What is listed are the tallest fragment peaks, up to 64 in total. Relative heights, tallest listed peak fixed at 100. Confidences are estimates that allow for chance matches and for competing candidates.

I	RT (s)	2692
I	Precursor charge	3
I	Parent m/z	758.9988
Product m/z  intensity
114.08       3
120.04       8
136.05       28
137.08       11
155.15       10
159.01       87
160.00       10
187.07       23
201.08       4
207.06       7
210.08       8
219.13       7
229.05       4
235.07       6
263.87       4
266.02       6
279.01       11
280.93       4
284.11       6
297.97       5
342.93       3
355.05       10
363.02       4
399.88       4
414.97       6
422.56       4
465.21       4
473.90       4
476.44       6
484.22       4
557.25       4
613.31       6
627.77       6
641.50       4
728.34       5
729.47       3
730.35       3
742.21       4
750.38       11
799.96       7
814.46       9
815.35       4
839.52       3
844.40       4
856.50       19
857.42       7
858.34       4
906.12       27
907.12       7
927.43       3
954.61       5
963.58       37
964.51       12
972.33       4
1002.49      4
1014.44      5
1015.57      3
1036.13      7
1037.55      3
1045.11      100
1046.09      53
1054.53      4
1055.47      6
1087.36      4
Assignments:
136.05 → imm Y
155.15 → y1
159.01 → a2
187.07 → b2
284.11 → y2
355.05 → y3
465.21 → b4
484.22 → y4
613.31 → y5
728.34 → y6
729.47 → y6 iso1
799.96 → y13(2+)
856.50 → y14(2+)
906.12 → y15(2+)
963.58 → y16(2+)
972.33 → y8
1045.11 → y17(2+)
1087.36 → y9
Plausible peptides: {"SVYDVLR[Label:13C(6)15N(4)]TEDDDEDEEAEK[Label:13C(6)15N(2)]": 0.99}
Chemical formula: C80[13C]12H141N17[15N]6O43
Calculated mass: 2273.9778 Da
Precursor mass error: -1.4 ppm
From protein: Eukaryotic translation initiation factor 4B (TIF3, P34167)
Residues: 380-398
Observed mass: 2273.975 Da
Stretches of unproven order: S1-V2, R7-D10, D12-E13

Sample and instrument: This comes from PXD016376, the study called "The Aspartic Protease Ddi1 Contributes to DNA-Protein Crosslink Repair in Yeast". Derived from Saccharomyces cerevisiae. Sample conditions: material: chromatin fraction. Proteolysis: trypsin. Fragmentation was carried out by HCD, with Orbitrap Fusion as the instrument. Fragment m/z values are accurate only to about 0.5.